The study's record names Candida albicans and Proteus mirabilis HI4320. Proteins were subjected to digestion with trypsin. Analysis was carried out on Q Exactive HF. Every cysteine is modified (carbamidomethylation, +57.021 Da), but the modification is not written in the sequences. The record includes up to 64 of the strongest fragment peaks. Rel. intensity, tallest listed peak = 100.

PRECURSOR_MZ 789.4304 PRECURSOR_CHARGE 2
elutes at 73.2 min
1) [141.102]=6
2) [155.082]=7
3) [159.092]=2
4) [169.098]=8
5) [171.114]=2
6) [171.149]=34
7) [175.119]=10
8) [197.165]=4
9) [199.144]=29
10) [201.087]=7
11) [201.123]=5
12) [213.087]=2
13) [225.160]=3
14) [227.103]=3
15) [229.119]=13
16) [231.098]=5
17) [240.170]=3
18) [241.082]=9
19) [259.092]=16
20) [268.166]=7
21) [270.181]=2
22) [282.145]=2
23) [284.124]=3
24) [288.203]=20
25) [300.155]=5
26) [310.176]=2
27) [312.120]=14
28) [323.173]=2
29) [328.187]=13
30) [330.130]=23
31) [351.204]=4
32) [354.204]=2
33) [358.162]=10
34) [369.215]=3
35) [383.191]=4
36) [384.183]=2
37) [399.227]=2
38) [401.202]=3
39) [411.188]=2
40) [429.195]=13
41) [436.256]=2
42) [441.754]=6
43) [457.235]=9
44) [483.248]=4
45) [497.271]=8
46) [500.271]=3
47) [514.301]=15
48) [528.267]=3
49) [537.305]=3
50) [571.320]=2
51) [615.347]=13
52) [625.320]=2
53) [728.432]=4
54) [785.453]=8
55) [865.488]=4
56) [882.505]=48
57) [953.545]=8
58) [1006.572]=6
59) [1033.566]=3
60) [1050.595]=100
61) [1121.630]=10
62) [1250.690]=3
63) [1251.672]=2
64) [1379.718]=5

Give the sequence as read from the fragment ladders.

Neutral mass 1576.846 Da (precursor m/z 789.4304, 2+).

From the C-terminus, the y series, with water plus one proton (19.018) as its origin:
y1 175.119: +156.101 = R
y2 288.203: +113.084 = L/I
y4 514.301: +226.098 = perhaps E + P (order unknown)
y5 615.347: +101.046 = T
y6 728.432: +113.085 = L/I
y7 785.453: +57.021 = G
y8 882.505: +97.052 = P
y9 953.545: +71.040 = A
y10 1050.595: +97.050 = P
y11 1121.630: +71.035 = A
y13 1379.718: +258.088 = maybe E + E
From the end of the y ladder to the whole peptide (MH+): 198.14 = maybe V + V

b series (read from the N-terminus; start 1.007, a proton):
b2 199.144: +198.137 = maybe V + V
b3 328.187: +129.043 = E
b5 528.267: +200.080 = perhaps A + E (order unknown)
b6 625.320: +97.053 = P

The complement of y 1121.630 lies 129.04 from b 328.187: E

These singly charged ions give only part of the sequence: [198.137 Da]EEAPAPGLT[226.098 Da]LR. Leu and Ile weigh the same, so both are written L.

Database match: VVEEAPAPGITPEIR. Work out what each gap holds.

Gap 198.137 -> VV (198.137)
Gap 226.098 -> PE (226.095)
The peptide's calculated mass is 1576.846 Da.

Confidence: firm, 99%
Ions assigned: {"141.10": "int AP-CO", "155.08": "int PG", "169.10": "int AP", "171.11": "int GI", "171.15": "a2", "175.12": "y1", "199.14": "b2", "201.09": "int EA", "201.12": "int VE-CO", "227.10": "int PE", "229.12": "int VE", "231.10": "int EE-CO", "241.08": "int EE-H2O", "259.09": "int EE", "268.17": "int PGI", "288.20": "y2", "310.18": "b3-H2O", "312.12": "int EEA-H2O", "323.17": "int PAPG", "328.19": "b3", "330.13": "int EEA", "358.16": "int VEE", "369.22": "int PGIT", "436.26": "int PAPGI", "441.75": "y8²⁺", "497.27": "y4-NH3", "500.27": "a5", "514.30": "y4", "528.27": "b5", "537.31": "int PAPGIT", "615.35": "y5", "625.32": "b6", "728.43": "y6", "785.45": "y7", "882.51": "y8", "953.55": "y9", "1033.57": "y10-NH3", "1050.60": "y10", "1121.63": "y11", "1379.72": "y13"}